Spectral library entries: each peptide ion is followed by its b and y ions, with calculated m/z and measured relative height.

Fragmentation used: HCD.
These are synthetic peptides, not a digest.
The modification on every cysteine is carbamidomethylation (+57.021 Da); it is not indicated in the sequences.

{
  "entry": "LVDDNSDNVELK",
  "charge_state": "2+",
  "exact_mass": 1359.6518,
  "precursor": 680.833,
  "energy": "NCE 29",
  "x": [147.113,213.160,260.197,328.187,389.239,443.214,488.308,557.257,602.351,624.291,717.378,804.410,918.453,1033.480,1148.507,1247.575],
  "height": [19,55,18,11,15,16,5,6,10,12,12,21,29,21,100,8],
  "ann": ["y1","b2","y2","b3","y3","b4","y4","b5","y5","y11(2+)","y6","y7","y8","y9","y10","y11"]
}

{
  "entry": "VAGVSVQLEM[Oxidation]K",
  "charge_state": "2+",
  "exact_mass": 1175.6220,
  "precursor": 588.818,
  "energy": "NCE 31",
  "x": [147.113,171.113,228.134,294.148,327.203,332.670,382.205,414.235,423.191,425.721,475.255,503.766,513.303,536.275,539.284,641.362,664.333,763.402,850.434,949.502,1006.524,1077.561],
  "height": [4,58,80,20,11,1,1,5,13,3,1,1,1,22,5,1,26,22,100,9,57,20],
  "ann": ["y1","b2","b3","y2","b4","y5(2+)","y6(2+)","b5","y3","y7(2+)","y8(2+)","y9(2+)","b6","y4","y10(2+)","b7","y5","y6","y7","y8","y9","y10"]
}

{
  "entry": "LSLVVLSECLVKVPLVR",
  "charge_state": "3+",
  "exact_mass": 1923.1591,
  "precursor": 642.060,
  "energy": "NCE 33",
  "x": [175.119,201.123,314.207,484.324,542.339,583.393,606.860,650.376,706.918,711.488,756.453,805.987,810.556,923.640,1083.671,1212.713,1299.745],
  "height": [39,30,23,59,17,29,15,57,92,43,100,29,27,19,13,11,22],
  "ann": ["y1","b2","b3","y4","y9(2+)","y5","y10(2+)","y11(2+)","y12(2+)","y6","y13(2+)","y14(2+)","y7","y8","y9","y10","y11"]
}

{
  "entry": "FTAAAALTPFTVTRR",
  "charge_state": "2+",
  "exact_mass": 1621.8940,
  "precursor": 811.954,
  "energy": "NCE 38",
  "x": [175.119,249.123,320.160,391.198,438.756,462.235,489.280,687.896,738.420,876.505],
  "height": [100,46,43,25,39,21,20,19,18,49],
  "ann": ["y1","b2","b3","b4","y7(2+)","b5","y8(2+)","y13(2+)","y14(2+)","y7"]
}

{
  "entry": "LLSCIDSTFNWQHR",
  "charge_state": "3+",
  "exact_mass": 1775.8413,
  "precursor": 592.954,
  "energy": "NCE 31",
  "x": [175.119,227.175,312.178,313.662,314.207,370.683,440.236,444.217,474.238,494.741,538.257,595.771,626.316,652.313,702.349,732.328,740.359,775.844,832.386,887.427,988.475,1075.507,1190.534,1303.618],
  "height": [44,72,50,3,7,6,48,4,3,6,26,42,52,42,2,32,71,100,17,58,37,59,94,33],
  "ann": ["y1","b2","y2","y4(2+)","b3","y5(2+)","y3","y6(2+)","b4","y7(2+)","y8(2+)","y9(2+)","y4","y10(2+)","b6","y11(2+)","y5","y12(2+)","y13(2+)","y6","y7","y8","y9","y10"]
}

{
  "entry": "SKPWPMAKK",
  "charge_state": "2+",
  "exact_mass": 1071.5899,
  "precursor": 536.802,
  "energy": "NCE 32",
  "x": [147.113,216.134,275.208,346.245,380.712,429.239,477.285,493.286,499.266,574.338,760.417,798.397,857.470],
  "height": [37,36,5,5,2,47,2,3,5,93,13,1,100],
  "ann": ["y1","b2","y2","y3","y6(2+)","y7(2+)","y4","y8(2+)","b4","y5","y6","b7","y7"]
}

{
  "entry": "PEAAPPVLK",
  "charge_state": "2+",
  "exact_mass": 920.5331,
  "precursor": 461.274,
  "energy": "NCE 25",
  "x": [147.113,227.103,260.197,277.189,298.140,312.708,369.177,456.318,466.230,553.371,563.282,624.408,662.351,695.445,775.435,824.488],
  "height": [13,58,12,1,22,1,15,4,4,61,1,23,17,100,9,48],
  "ann": ["y1","b2","y2","y5(2+)","b3","y6(2+)","b4","y4","b5","y5","b6","y6","b7","y7","b8","y8"]
}

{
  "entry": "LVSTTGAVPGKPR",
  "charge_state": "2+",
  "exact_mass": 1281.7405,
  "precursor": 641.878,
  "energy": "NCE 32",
  "x": [175.119,213.160,272.172,300.192,327.208,441.761,492.285,535.801,554.341,585.336,630.346,653.409,724.446,781.468,882.516,983.563,1070.595],
  "height": [13,33,12,7,10,3,6,24,100,5,6,19,13,48,38,14,47],
  "ann": ["y1","b2","y2","b3","y6(2+)","y9(2+)","y10(2+)","y11(2+)","y5","y12(2+)","b7","y6","y7","y8","y9","y10","y11"]
}

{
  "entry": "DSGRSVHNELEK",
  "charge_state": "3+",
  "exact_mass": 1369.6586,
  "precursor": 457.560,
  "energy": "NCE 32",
  "x": [147.113,370.178,385.196,427.199,491.720,503.221,548.263,584.807,602.289,612.784,628.323,632.325],
  "height": [100,48,28,32,95,13,53,64,39,51,20,42],
  "ann": ["y1","b7(2+)","y6(2+)","b8(2+)","b9(2+)","b5","b10(2+)","y10(2+)","b6","b11(2+)","y11(2+)","y5"]
}

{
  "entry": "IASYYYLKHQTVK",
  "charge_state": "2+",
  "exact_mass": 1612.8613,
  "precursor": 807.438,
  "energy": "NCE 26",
  "x": [147.113,185.128,246.181,272.160,347.229,475.287,590.330,612.346,671.861,715.377,734.385,740.441,750.896,853.525,1016.589,1179.652,1267.647],
  "height": [9,13,8,24,29,9,12,65,13,100,39,47,52,54,70,41,12],
  "ann": ["y1","b2","y2","b3","y3","y4","y9(2+)","y5","y10(2+)","y11(2+)","b12(2+)","y6","y12(2+)","y7","y8","y9","b10"]
}

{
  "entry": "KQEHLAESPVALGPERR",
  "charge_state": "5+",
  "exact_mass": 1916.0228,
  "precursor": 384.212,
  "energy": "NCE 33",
  "x": [166.114,175.119,257.161,279.161,307.672,318.677,331.220,354.195,364.214,399.733,404.223,418.717,449.267,460.263,462.233,510.759,523.262,541.309,554.297,614.337,636.346,707.383,923.458],
  "height": [7,80,3,5,26,9,5,14,29,100,8,23,15,2,43,9,16,4,6,6,7,3,2],
  "ann": ["y2(2+)","y1","b2","y4(2+)","y5(2+)","b5(2+)","y2","b6(2+)","y6(2+)","y7(2+)","y11(3+)","b7(2+)","y8(2+)","y3","b8(2+)","b9(2+)","b4","y10(2+)","y15(3+)","y5","b5","b6","b8"]
}

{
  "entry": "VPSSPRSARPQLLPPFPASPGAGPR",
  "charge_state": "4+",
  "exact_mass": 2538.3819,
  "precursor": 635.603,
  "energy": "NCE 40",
  "x": [165.100,175.119,197.128,272.172,277.656,329.193,400.230,405.217,426.242,457.252,463.937,527.277,554.305,582.318,638.860,639.355,641.337,695.402,711.378,712.374,781.761,782.416,809.426,814.112,865.989],
  "height": [4,74,27,9,30,9,9,17,10,41,26,7,80,11,30,8,43,100,5,37,12,17,58,6,39],
  "ann": ["y3(2+)","y1","b2","y2","y6(2+)","y3","y4","y9(2+)","b12(3+)","y5","b13(3+)","y11(2+)","y6","b11(2+)","b12(2+)","y19(3+)","y7","b13(2+)","b7","y8","y23(3+)","b8","y9","y24(3+)","b16(2+)"]
}

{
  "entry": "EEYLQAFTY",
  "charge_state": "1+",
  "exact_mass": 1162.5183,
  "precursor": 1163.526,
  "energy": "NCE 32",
  "x": [259.092,283.129,422.156,535.240,629.293,663.298,734.336,881.404],
  "height": [100,15,95,20,2,9,20,2],
  "ann": ["b2","y2","b3","b4","y5","b5","b6","b7"]
}

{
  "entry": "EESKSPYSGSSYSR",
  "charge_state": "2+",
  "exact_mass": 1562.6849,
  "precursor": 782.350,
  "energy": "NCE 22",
  "x": [474.219,561.251,609.791,653.307,717.828,743.332,1003.448,1090.480],
  "height": [24,35,8,88,15,16,100,68],
  "ann": ["b4","b5","y11(2+)","y12(2+)","y13(2+)","y7","y9","y10"]
}